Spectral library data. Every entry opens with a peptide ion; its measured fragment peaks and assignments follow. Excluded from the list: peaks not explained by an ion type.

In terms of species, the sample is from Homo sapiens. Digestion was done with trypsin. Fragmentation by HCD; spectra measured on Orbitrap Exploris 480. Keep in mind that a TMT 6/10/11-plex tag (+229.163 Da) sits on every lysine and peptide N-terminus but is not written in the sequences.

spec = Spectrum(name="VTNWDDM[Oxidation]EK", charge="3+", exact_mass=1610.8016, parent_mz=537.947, mz=np.array([159.093,230.172,301.247,329.242,376.279,430.290,487.312,505.323,516.339,526.324,544.334,588.361,652.360,702.421,703.389,730.415,767.387,818.417,828.414,845.442,960.472]), intensity=np.array([100,54,18,32,73,35,28,68,16,11,96,21,9,11,31,11,8,13,5,22,23]), ion=["imm(W)","tag ion","a1","b1","y1","b2","y2-H2O","y2","a3","b3-H2O","b3","y3-CH4SO","y3","a4","y4-CH4SO","b4","y4","y5-CH4SO","b5-NH3","b5","b6"])
Estimated confidence: 0.99

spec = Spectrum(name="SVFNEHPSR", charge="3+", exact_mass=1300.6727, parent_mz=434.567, mz=np.array([110.072,112.088,120.081,158.093,175.120,185.093,230.171,235.120,245.126,248.636,262.152,289.209,317.204,341.195,342.179,359.206,388.278,398.262,416.273,496.265,535.347,563.342,607.298,625.308,649.390,677.385,739.352,778.434,789.403,806.429,886.422]), intensity=np.array([100,3,37,4,33,3,8,4,6,6,7,3,21,9,9,77,12,3,38,14,7,28,3,4,7,33,6,17,3,20,4]), ion=["imm(H)","imm(R-NH3)","imm(F)","y1-NH3","y1","internal PS","tag ion","internal HP","y2-NH3","y4^2+","y2","a1","b1","y3-H2O","y3-NH3","y3","a2","b2-H2O","b2","y4","a3","b3","y5-H2O","y5","a4","b4","y6","a5","b5-NH3","b5","y7"])
Estimated confidence: 0.99